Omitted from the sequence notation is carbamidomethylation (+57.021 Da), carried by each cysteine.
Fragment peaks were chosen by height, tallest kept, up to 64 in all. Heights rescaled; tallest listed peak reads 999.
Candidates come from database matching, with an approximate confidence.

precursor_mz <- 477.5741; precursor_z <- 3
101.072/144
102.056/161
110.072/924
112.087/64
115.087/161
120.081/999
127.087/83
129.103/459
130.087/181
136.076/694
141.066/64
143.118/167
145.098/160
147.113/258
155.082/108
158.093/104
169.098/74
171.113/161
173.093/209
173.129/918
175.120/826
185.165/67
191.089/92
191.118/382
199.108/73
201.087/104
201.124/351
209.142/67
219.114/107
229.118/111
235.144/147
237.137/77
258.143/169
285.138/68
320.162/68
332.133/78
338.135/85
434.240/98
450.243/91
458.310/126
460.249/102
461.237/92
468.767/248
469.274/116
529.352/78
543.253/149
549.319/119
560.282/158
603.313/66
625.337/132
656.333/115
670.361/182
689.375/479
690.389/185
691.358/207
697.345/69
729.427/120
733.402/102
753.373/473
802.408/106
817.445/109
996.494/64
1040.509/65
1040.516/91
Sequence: AFTATEIHHFEK
Chance of being right: 99%
Next best: n/a
Calculated mass: 1429.6990 Da
Mass error: +1.0 ppm
Backbone bonds with an ion: 6 of 11
Source protein: Aminodeoxyfutalosine synthase (mqnE1, A0ABY3Z389)
Protein's organism: Streptomyces rimosus
Order not shown by the fragments: A1-F2, T5-I7, H9-E11
Labelled peaks: immonium E 102.056, immonium H 110.072, immonium F 120.081, y(1)-H2O 129.103, y(1)-NH3 130.087, y(1) 147.113, a(2) 191.118, b(2) 219.114, y(2)-H2O 258.143, b(3) 320.162, y(7)-H2O++ 461.237, y(4)-NH3 543.253, y(4) 560.282, y(5) 697.345, y(8) 1040.516

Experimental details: The sample was taken from Streptomyces rimosus subsp. rimosus. Experimental condition: material: cells. Protein cleavage by trypsin. Acquisition was done on Q Exactive HF. Multiply charged fragments may be listed at their singly charged m/z, since the data were charge-deconvoluted.